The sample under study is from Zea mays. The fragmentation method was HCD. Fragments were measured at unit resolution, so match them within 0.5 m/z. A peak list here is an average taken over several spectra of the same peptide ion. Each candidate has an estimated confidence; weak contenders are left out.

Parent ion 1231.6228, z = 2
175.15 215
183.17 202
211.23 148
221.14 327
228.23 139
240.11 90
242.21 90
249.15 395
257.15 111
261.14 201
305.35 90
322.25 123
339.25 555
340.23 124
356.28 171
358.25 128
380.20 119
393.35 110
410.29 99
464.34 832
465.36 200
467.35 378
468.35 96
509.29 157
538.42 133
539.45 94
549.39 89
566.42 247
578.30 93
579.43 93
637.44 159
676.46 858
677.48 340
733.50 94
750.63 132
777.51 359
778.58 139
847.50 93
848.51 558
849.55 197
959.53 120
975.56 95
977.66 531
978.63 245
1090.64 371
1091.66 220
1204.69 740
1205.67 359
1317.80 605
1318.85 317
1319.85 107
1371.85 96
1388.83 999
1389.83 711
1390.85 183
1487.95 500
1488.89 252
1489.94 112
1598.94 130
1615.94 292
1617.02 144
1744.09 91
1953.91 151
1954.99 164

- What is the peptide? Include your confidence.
  TFMEPLQQVALNLEATPDAAFR (0.99)

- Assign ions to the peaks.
  175.15: y_1
322.25: y_2
393.35: y_3
464.34: y_4
579.43: y_5
676.46: y_6
777.51: y_7
848.51: y_8
977.66: y_9
1090.64: y_10
1204.69: y_11
1317.80: y_12
1388.83: y_13
1487.95: y_14
1615.94: y_15
1744.09: y_16
249.15: b_2
380.20: b_3
509.29: b_4
847.50: b_7
975.56: b_8
305.35: y_2-NH3
959.53: y_9-H2O
1371.85: y_13-NH3
1598.94: y_15-NH3
221.14: a_2
578.30: a_5
465.36: y_4 isotope
677.48: y_6 isotope
778.58: y_7 isotope
849.55: y_8 isotope
978.63: y_9 isotope
1091.66: y_10 isotope
1205.67: y_11 isotope
1318.85: y_12 isotope
1389.83: y_13 isotope
1488.89: y_14 isotope
1617.02: y_15 isotope

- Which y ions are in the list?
  y1, y2, y3, y4, y5, y6, y7, y8, y9, y10, y11, y12, y13, y14, y15 and y16.

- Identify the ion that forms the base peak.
  Peak at m/z 1388.83, assigned y_13: the last 13 residues (ALNLEATPDAAFR), charge 1+.

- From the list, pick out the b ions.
  b2, b3, b4, b7 and b8.

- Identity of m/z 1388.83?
  At m/z 1388.83: y_13, corresponding to the last 13 residues (ALNLEATPDAAFR), charge 1+.